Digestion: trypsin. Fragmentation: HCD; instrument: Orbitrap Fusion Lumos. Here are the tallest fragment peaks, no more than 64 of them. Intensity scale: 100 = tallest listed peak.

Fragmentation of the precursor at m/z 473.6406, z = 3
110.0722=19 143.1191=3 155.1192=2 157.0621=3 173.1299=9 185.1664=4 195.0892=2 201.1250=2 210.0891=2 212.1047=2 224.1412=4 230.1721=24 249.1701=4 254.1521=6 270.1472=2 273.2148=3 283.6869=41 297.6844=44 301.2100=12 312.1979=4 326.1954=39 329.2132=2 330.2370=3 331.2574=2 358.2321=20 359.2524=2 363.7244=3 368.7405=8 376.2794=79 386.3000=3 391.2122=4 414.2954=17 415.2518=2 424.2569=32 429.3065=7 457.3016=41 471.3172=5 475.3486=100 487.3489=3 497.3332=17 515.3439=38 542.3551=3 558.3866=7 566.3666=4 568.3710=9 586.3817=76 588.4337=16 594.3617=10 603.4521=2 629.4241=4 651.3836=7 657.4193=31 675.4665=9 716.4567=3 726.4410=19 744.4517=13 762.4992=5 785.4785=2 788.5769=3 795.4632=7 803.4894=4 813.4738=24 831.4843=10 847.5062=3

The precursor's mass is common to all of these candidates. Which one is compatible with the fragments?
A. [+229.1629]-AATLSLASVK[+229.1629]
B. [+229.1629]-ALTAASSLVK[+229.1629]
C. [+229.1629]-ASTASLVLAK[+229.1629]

Which one? B, [+229.1629]-ALTAASSLVK[+229.1629].

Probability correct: 0.99
Ion assignments:
ion	m/z
internal SL-CO	173.1299
internal SL	201.1250
whole tag	230.1721
a1	273.2148
b1	301.2100
y1-NH3	359.2524
y1	376.2794
a2	386.3000
b2	414.2954
y2	475.3486
a3	487.3489
b3-H2O	497.3332
b3	515.3439
a4	558.3866
b4-H2O	568.3710
b4	586.3817
y3	588.4337
a5	629.4241
b5	657.4193
y4	675.4665
a6	716.4567
b6-H2O	726.4410
b6	744.4517
y5	762.4992
a7	803.4894
b7-H2O	813.4738
b7	831.4843